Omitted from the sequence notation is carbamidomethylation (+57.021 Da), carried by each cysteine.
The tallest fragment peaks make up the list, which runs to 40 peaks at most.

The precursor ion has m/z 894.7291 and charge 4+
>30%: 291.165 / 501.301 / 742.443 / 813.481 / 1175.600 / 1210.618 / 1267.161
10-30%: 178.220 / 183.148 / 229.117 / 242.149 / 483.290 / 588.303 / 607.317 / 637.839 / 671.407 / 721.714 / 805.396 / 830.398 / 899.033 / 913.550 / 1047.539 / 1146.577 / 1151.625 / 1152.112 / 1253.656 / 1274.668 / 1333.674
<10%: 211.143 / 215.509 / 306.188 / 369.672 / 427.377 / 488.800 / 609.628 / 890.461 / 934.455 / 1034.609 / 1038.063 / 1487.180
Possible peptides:
* IQVEHPITEQVIDYDLIREQIMVAAGIPISGK (prob. 90%)
Modified residues: none; Theoretical neutral mass: 3574.9069 Da; Explained intensity: 71%; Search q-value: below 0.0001; Protein: Biotin carboxylase (Fjoh_0644, A5FM87); Species: Flavobacterium johnsoniae; Precursor neutral mass: 3574.887 Da
Annotated peaks: internal PI-CO (183.148); internal PI (211.143); internal VE (229.117); b2 (242.149); y3 (291.165); y5-H2O (483.290); y5 (501.301); b10^2 (588.303); b5 (607.317); b11^2 (637.839); y7 (671.407); b18^3 (721.714); y8 (742.443); y9 (813.481); b9 (1047.539); y21^2 (1151.625); b10 (1175.600); b20^2 (1210.618); b21^2 (1267.161); b11 (1274.668)

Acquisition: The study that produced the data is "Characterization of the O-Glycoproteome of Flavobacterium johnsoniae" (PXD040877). The sample was obtained from Flavobacterium johnsoniae UW101. Recorded for this sample: strain: UW101; material: soluble fraction; extract: SDS-PAGE gel bands, trypsin digest. Digestion of the proteins employed trypsin. Data acquired on Orbitrap Fusion Lumos.